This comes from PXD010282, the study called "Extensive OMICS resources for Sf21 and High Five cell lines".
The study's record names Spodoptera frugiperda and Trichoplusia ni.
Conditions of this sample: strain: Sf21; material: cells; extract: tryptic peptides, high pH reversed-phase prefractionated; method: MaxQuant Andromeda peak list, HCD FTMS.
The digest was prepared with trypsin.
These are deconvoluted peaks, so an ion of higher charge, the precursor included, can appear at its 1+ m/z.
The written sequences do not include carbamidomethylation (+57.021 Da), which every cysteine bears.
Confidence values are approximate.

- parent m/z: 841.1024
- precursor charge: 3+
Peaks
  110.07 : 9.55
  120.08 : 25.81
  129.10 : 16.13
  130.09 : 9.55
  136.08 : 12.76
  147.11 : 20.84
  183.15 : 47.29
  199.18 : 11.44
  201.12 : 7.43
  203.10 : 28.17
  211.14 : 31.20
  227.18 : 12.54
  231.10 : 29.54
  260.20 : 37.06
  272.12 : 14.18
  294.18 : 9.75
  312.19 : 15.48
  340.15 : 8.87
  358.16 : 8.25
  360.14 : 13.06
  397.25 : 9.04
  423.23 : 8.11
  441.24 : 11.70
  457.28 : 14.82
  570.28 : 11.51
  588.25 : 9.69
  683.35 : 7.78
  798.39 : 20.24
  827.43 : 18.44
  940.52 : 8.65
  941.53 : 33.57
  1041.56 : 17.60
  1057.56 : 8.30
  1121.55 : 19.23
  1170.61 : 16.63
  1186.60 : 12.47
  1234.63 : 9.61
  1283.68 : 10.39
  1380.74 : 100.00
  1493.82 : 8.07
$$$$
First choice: TEPLTEEIDIPLETLHTDVDLK
Confidence in the match: high
Elemental formula: C111H181N25O41
Calculated monoisotopic mass: 2520.2847 Da
Mass error: +0.3 ppm
Bonds covered: 11 of 21
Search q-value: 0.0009
Residues whose order the peaks leave open: T1-E2, P3-L4, T5-D9, H16-D20
Annotated peaks:
110.07,immonium H
129.10,y1-H2O
130.09,y1-NH3
147.11,y1
183.15,int PL-CO
203.10,a2
211.14,int PL
231.10,b2
260.20,y2
294.18,int PLT-H2O
312.19,int PLT
340.15,int EID-H2O
358.16,int EID
360.14,int TEE
423.23,b4-H2O
441.24,b4
570.28,int PLTEE
827.43,y7
940.52,y8
1041.56,y9
1170.61,y10
1283.68,y11
1380.74,y12
1493.82,y13